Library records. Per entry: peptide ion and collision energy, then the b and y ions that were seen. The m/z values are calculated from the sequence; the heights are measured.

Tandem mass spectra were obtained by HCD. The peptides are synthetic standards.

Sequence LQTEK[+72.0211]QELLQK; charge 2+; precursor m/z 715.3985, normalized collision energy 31
| 147.113 | 28 | "y1"
| 242.150 | 100 | "b2"
| 275.171 | 33 | "y2"
| 343.198 | 9 | "b3"
| 388.255 | 51 | "y3"
| 465.232 | 8 | "b7²⁺"
| 472.240 | 4 | "b4"
| 479.782 | 1 | "y7²⁺"
| 501.340 | 34 | "y4"
| 544.303 | 5 | "y8²⁺"
| 594.827 | 5 | "y9²⁺"
| 630.382 | 18 | "y5"
| 672.356 | 5 | "b5"
| 758.441 | 35 | "y6"
| 800.415 | 1 | "b6"
| 929.457 | 9 | "b7"
| 958.557 | 35 | "y7"
| 1042.542 | 5 | "b8"
| 1087.599 | 23 | "y8"
| 1155.626 | 1 | "b9"
| 1188.647 | 99 | "y9"
| 1283.684 | 1 | "b10"
| 1316.706 | 3 | "y10"

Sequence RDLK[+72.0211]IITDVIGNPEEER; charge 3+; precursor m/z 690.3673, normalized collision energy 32
| 175.119 | 49 | "y1"
| 217.106 | 19 | "y3²⁺"
| 304.162 | 15 | "y2"
| 349.713 | 17 | "b5²⁺"
| 406.255 | 21 | "b6²⁺"
| 433.204 | 8 | "y3"
| 514.293 | 9 | "b8²⁺"
| 562.247 | 8 | "y4"
| 579.275 | 7 | "y10²⁺"
| 585.336 | 13 | "b4"
| 659.299 | 45 | "y5"
| 698.420 | 50 | "b5"
| 773.342 | 19 | "y6"
| 811.504 | 6 | "b6"
| 830.364 | 100 | "y7"
| 912.551 | 13 | "b7"
| 943.448 | 31 | "y8"
| 1027.578 | 73 | "b8"
| 1042.516 | 2 | "y9"
| 1126.647 | 25 | "b9"
| 1157.543 | 3 | "y10"
| 1239.731 | 7 | "b10"
| 1258.591 | 4 | "y11"
| 1410.795 | 1 | "b12"

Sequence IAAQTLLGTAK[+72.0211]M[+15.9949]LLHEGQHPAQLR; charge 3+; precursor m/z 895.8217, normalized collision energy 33
| 175.119 | 29 | "y1"
| 185.128 | 60 | "b2"
| 256.166 | 15 | "b3"
| 288.203 | 10 | "y2"
| 384.224 | 10 | "b4"
| 416.262 | 8 | "y3"
| 485.272 | 18 | "b5"
| 518.270 | 5 | "y9²⁺"
| 584.352 | 85 | "y5"
| 586.800 | 8 | "y10²⁺"
| 598.356 | 17 | "b6"
| 643.342 | 5 | "y11²⁺"
| 721.410 | 24 | "y6"
| 773.401 | 10 | "y13²⁺"
| 849.469 | 7 | "y7"
| 873.459 | 18 | "y14²⁺"
| 906.490 | 61 | "y8"
| 908.978 | 14 | "y15²⁺"
| 959.502 | 16 | "y16²⁺"
| 988.013 | 100 | "y17²⁺"
| 1035.533 | 41 | "y9"
| 1044.555 | 69 | "y18²⁺"
| 1101.097 | 40 | "y19²⁺"
| 1140.662 | 17 | "b11"
| 1151.620 | 46 | "y20²⁺"
| 1172.592 | 77 | "y10"
| 1215.650 | 4 | "y21²⁺"
| 1251.168 | 10 | "y22²⁺"
| 1285.676 | 29 | "y11"
| 1286.687 | 26 | "y23²⁺"
| 1287.698 | 8 | "b12"
| 1398.760 | 16 | "y12"
| 1545.795 | 7 | "y13"

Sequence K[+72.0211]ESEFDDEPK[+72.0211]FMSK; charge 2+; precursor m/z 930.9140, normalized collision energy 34
| 147.113 | 19 | "y1"
| 234.145 | 30 | "y2"
| 330.166 | 54 | "b2"
| 365.185 | 19 | "y3"
| 417.198 | 41 | "b3"
| 512.254 | 41 | "y4"
| 546.241 | 8 | "b4"
| 712.370 | 7 | "y5"
| 809.423 | 100 | "y6"
| 938.465 | 16 | "y7"
| 1053.492 | 16 | "y8"
| 1168.519 | 30 | "y9"
| 1315.588 | 31 | "y10"
| 1444.630 | 10 | "y11"
| 1531.662 | 28 | "y12"
| 1660.705 | 5 | "y13"

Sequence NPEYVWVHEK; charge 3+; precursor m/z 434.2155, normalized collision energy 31
| 147.113 | 64 | "y1"
| 207.111 | 28 | "y3²⁺"
| 212.103 | 12 | "b2"
| 256.645 | 6 | "y4²⁺"
| 276.155 | 35 | "y2"
| 341.146 | 26 | "b3"
| 349.685 | 53 | "y5²⁺"
| 399.219 | 24 | "y6²⁺"
| 413.214 | 100 | "y3"
| 480.751 | 6 | "y7²⁺"
| 504.209 | 10 | "b4"
| 512.283 | 63 | "y4"
| 545.272 | 13 | "y8²⁺"
| 593.798 | 17 | "y9²⁺"
| 603.277 | 3 | "b5"
| 698.362 | 58 | "y5"
| 797.430 | 16 | "y6"
| 960.494 | 4 | "y7"
| 1089.536 | 2 | "y8"